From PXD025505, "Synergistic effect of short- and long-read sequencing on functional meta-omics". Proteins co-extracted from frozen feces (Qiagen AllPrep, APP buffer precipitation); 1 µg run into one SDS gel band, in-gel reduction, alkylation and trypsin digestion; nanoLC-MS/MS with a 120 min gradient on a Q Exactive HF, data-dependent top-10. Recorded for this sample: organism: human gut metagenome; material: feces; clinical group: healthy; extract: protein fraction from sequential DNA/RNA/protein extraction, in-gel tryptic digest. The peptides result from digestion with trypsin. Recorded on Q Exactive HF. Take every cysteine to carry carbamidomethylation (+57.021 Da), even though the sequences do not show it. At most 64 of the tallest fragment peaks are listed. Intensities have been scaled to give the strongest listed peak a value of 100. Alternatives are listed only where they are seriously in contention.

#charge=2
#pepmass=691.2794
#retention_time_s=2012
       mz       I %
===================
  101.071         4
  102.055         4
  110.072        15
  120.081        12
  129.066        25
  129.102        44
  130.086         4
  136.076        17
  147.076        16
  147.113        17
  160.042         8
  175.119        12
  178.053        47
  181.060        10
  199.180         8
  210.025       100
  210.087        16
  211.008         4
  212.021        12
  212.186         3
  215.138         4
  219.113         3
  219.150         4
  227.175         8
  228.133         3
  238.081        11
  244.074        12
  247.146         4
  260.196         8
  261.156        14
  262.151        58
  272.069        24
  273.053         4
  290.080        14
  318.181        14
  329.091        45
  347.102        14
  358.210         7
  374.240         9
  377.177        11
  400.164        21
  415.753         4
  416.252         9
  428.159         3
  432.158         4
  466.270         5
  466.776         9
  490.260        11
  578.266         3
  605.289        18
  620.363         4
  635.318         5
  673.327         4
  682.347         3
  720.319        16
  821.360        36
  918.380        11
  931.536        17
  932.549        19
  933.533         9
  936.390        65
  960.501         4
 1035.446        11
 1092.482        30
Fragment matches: y1 +R at 175.119, y2 +S at 262.151, y3 +D at 377.177, y4 +L at 490.260, y5 +D at 605.289, y6 +D at 720.319, y7 +T at 821.360, y8 +D at 936.390, y10 +GV at 1092.482, b2 +EC at 290.080, b3 +G at 347.102, y8-H2O at 918.380, b2-H2O at 272.069, b3-H2O at 329.091, b4-H2O at 428.159, a1 at 102.055, int(CGVD) at 432.158
Sequence: ECGVDTDDLDSR - near certain, 99%
Explained intensity: 39%; Bond coverage: 10 of 11; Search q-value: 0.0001; Neutral mass: 1380.544 Da